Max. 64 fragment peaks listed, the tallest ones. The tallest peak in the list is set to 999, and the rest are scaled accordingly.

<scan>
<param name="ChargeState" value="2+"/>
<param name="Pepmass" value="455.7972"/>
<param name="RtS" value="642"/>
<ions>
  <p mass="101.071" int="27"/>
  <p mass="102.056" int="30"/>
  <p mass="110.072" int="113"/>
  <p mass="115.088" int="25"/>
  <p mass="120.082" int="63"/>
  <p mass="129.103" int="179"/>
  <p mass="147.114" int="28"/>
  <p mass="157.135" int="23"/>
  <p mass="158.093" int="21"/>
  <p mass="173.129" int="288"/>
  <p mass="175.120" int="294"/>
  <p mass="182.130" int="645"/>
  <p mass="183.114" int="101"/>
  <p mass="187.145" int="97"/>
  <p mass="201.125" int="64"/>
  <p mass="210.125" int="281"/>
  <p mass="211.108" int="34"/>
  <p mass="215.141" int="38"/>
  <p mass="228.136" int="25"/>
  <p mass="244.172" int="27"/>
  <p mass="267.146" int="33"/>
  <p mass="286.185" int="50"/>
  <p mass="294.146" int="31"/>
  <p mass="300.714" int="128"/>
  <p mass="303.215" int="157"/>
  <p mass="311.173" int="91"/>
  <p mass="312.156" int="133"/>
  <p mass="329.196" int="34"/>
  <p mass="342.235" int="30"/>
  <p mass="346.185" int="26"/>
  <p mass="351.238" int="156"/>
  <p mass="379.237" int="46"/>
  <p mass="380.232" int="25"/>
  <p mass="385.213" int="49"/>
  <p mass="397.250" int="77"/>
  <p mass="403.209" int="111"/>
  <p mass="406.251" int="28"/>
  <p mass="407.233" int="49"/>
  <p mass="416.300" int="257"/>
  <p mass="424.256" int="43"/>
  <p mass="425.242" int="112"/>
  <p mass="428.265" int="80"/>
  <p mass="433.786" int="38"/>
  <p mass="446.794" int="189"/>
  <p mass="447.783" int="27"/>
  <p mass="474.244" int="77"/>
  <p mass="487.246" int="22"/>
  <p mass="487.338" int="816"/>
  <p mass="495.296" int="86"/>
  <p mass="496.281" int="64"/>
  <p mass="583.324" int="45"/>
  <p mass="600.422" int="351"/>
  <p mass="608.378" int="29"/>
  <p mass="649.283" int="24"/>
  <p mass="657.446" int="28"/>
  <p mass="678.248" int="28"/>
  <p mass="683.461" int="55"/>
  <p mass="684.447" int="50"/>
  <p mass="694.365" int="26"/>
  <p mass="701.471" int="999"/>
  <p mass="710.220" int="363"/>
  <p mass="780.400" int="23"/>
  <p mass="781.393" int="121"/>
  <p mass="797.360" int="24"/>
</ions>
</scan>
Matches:
1. QVT[Dehydrated]LAIKR (25%)
Peak identities: y1 (175.120), y2 (303.215), y3 (416.300), y4 (487.338), y4^2 (244.172), y5 (600.422), y5^2 (300.714), y6 (683.461), y6^2 (342.235), b2 (228.136), b3 (311.173), b4 (424.256), b5 (495.296), b6 (608.378), y1-NH3 (158.093), b2-H2O (210.125), b2-NH3 (211.108), b3-NH3 (294.146), b4-H2O (406.251), b4-NH3 (407.233), a1 (101.071), precursor-H2O^2 (446.794), int VT[Dehydrated] (183.114)

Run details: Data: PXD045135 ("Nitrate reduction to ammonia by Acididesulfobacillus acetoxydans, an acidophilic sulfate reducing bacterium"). The sample was sourced from Acididesulfobacillus acetoxydans. The sample: strain: DSM 29876; material: cells; medium: anoxic basal medium with glycerol and yeast extract; time: mid-exponential phase; treatment: nitrate as electron acceptor (20 mM nitrate). The protein sample was treated with trypsin for digestion. Instrument: Orbitrap Exploris 480; fragmentation: HCD.